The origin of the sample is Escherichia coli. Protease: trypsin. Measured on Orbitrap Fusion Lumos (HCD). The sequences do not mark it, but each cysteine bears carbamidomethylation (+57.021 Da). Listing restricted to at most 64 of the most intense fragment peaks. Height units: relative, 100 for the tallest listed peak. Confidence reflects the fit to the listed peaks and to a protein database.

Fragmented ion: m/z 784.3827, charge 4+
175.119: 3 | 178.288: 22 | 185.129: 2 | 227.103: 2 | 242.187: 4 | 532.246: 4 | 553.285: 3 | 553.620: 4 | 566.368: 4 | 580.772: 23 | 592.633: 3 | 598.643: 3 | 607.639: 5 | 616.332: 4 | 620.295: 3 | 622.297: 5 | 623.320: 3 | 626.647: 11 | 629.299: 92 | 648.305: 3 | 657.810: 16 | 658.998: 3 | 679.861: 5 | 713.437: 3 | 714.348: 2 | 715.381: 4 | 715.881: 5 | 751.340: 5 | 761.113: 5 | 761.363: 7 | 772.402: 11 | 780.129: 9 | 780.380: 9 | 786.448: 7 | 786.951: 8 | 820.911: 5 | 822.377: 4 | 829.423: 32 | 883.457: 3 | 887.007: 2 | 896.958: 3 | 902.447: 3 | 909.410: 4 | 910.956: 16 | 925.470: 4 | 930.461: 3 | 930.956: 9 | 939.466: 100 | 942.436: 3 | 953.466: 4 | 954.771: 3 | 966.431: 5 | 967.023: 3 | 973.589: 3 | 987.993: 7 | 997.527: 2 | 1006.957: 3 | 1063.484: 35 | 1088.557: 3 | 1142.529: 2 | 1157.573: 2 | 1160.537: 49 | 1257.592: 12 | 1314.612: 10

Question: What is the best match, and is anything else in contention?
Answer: KAFDLGITHFDLANNYGPPPGSAEENFGR
Posterior probability: 99%

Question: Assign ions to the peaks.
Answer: y1 175.119 | y5 622.297 | y6 751.340 | y7 822.377 | y8 909.410 | y9 966.431 | y10 1063.484 | y10++ 532.246 | y11 1160.537 | y11++ 580.772 | y12 1257.592 | y12++ 629.299 | y13 1314.612 | y13++ 657.810 | b11++ 623.320 | b12++ 679.861 | b13++ 715.381 | b14++ 772.402 | b15++ 829.423 | b15+++ 553.285 | b16++ 910.956 | b16+++ 607.639 | b17++ 939.466 | b17+++ 626.647 | b18++ 987.993 | b18+++ 658.998 | y11-H2O 1142.529 | y12-H2O++ 620.295 | b15-NH3++ 820.911 | b16-NH3++ 902.447 | b17-H2O++ 930.461 | b17-NH3++ 930.956 | p-NH3++++ 780.129 | int(LA) 185.129 | b15+++ 13C 553.620 | b13++ 13C 715.881 | p-NH3++++ 13C 780.380